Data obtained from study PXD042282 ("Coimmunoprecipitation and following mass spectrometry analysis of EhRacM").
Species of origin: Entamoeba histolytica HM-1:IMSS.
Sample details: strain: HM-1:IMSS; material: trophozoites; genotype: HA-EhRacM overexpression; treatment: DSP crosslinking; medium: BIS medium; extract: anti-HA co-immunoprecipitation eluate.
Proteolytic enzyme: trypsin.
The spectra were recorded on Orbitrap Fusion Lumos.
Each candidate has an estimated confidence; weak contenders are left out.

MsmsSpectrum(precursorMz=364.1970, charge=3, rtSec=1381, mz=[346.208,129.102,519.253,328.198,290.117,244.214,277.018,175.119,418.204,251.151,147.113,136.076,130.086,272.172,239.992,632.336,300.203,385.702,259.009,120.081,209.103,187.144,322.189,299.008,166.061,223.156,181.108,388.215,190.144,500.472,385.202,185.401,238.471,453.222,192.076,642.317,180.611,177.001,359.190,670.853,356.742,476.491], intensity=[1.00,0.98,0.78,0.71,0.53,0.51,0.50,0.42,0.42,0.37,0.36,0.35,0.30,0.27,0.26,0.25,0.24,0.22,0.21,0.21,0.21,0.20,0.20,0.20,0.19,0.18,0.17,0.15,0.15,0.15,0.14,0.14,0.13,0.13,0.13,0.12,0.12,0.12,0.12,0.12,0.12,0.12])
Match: AHLHLTNER
Match probability: 99%
Alternatives: none in contention
Mods: none
Calculated monoisotopic mass: 1089.5679 Da
Precursor mass error: +1.1 ppm
Intensity explained: 23%
Backbone bonds with an ion: 6 of 8
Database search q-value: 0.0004
From protein: Signal peptidase complex subunit 3 (EHI_121860, C4M5D2)
Protein's organism: Entamoeba histolytica
Measured neutral mass: 1089.569 Da
Order taken from the database: A1-H2, N7-E8
Peak identities: 175.119 is y1, 181.108 is a2, 209.103 is b2, 322.189 is b3, 385.202 is y6++, 385.702 is b7-NH3++, 418.204 is y3, 519.253 is y4, 632.336 is y5